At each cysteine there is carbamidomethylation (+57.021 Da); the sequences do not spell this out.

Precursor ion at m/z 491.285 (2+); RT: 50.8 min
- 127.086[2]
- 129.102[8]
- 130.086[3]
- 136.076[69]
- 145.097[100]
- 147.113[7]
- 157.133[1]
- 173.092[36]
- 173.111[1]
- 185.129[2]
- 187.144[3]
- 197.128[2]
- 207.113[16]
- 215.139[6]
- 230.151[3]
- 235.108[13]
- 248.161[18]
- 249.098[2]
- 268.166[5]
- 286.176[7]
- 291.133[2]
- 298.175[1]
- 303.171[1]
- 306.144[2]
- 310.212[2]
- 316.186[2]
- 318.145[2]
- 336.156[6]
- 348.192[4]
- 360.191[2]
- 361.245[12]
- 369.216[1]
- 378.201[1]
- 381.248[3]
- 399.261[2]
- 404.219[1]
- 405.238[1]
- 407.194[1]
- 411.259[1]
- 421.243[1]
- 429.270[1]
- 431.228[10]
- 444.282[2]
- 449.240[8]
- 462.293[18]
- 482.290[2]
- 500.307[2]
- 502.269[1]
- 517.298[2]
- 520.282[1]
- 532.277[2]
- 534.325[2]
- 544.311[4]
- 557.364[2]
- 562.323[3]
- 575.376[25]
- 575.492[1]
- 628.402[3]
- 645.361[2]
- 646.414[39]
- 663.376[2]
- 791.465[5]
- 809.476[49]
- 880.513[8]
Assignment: TAYALTLTK, 0.99
Explained intensity: 91%; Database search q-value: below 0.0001
Ions assigned: 145.097 [a2] | 136.076 [imm(Y)] | 809.476 [y7] | 646.414 [y6] | 173.092 [b2] | 575.376 [y5] | 248.161 [y2] | 462.293 [y4] | 207.113 [internal-AY-28] | 235.108 [internal-AY] | 361.245 [y3] | 449.240 [internal-YALT] | 880.513 [y8] | 129.102 [y1-18] | 286.176 [internal-ALT] | 147.113 [y1] | 336.156 [b3] | 215.139 [internal-LT] | 268.166 [internal-ALT-18] | 791.465 [y7-18] | 348.192 [internal-YAL] | 130.086 [y1-17] | 230.151 [y2-18] | 187.144 [internal-LT-28] | 628.402 [y6-18] | 318.145 [b3-18] | 185.129 [internal-AL] | 316.186 [internal-TLT] | 557.364 [y5-18] | 197.128 [internal-LT-18] | 444.282 [y4-18] | 306.144 [internal-AYA] | 399.261 [internal-ALTL] | 502.269 [b5-18] | 405.238 [y7(2+)] | 429.270 [internal-LTLT] | 407.194 [b4] | 298.175 [internal-TLT-18] | 157.133 [internal-AL-28] | 520.282 [b5]

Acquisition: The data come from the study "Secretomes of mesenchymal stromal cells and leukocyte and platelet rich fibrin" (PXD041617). Taxon: Homo sapiens. Conditioned media (48 h supplement-free culture or L-PRF), 3 kDa ultrafiltration, BCA assay, 10 µg protein trypsin digested; 0.5 µg peptides on Ultimate 3000 nano-LC with Orbitrap Exploris 480, label-free quantitation. Recorded for this sample: material: L-PRF conditioned medium; extract: conditioned medium, 3 kDa ultrafiltration. Digestion: trypsin. Fragmented by HCD.